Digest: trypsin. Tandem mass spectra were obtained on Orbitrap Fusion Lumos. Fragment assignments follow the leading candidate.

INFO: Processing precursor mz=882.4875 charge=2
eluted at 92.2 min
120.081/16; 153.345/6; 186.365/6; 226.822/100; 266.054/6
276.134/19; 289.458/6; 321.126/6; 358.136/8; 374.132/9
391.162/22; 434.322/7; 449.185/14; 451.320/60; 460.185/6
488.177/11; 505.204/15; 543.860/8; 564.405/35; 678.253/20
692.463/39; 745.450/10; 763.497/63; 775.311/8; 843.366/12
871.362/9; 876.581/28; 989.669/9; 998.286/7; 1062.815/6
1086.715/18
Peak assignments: 451.320 -> y1; 564.405 -> y2; 692.463 -> y3; 763.497 -> y4; 876.581 -> y5; 989.669 -> y6; 1086.715 -> y7; 543.860 -> y7²⁺; 321.126 -> b2; 449.185 -> b3; 678.253 -> b5; 775.311 -> b6; 871.362 -> b7-NH3; 276.134 -> int FQ; 358.136 -> int QDN; 391.162 -> int FQD; 505.204 -> int FQDN; 120.081 -> imm. F
Peptide: [+42.0106]-MFQDNPLLAQLK[+304.2071]
Chance of being right: 0.99
Modified residues: acetylation on the N-terminus and a TMTpro tag on K12
Formula: C74[13C]7H131N17[15N]2O22S
Theoretical neutral mass: 1762.9612 Da
Precursor mass error: -0.4 ppm
Bonds covered: 9 of 11
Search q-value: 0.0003
Observed mass: 1762.960 Da
Order not shown by the fragments: M1-F2, D4-N5